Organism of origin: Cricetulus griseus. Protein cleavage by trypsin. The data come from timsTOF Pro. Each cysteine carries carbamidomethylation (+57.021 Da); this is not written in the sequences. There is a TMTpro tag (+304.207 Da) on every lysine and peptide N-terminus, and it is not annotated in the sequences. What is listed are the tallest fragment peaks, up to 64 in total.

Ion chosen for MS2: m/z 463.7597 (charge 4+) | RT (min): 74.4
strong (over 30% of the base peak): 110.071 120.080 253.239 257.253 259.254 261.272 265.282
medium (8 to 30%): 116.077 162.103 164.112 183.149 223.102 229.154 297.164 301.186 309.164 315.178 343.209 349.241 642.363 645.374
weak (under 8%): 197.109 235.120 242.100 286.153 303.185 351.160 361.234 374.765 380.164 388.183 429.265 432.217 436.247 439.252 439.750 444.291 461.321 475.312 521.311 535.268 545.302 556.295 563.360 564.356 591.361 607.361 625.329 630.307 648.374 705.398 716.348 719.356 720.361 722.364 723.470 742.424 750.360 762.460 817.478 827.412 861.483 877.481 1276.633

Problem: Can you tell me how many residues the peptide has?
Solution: 13 residues in total.

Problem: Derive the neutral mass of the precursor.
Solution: The neutral mass is 1851.010 Da, from (m/z − 1.00728) × 4.

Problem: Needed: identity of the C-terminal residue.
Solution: Arginine (R)

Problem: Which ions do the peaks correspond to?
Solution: y3 432.217; y4 545.302; y5 642.363; y7++ 439.750; b1 461.321; b4 762.460; b5 877.481; b5++ 439.252; b7++ 556.295; y2-NH3 286.153; y5-NH3 625.329; b2-NH3 591.361; immonium H 110.071; immonium F 120.080

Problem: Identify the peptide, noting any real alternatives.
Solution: RFPGDPHVPLEQR (0.99)

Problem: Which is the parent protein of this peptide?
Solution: 5',3'-nucleotidase, cytosolic (A0A8C2N5T6), residues 31 to 43.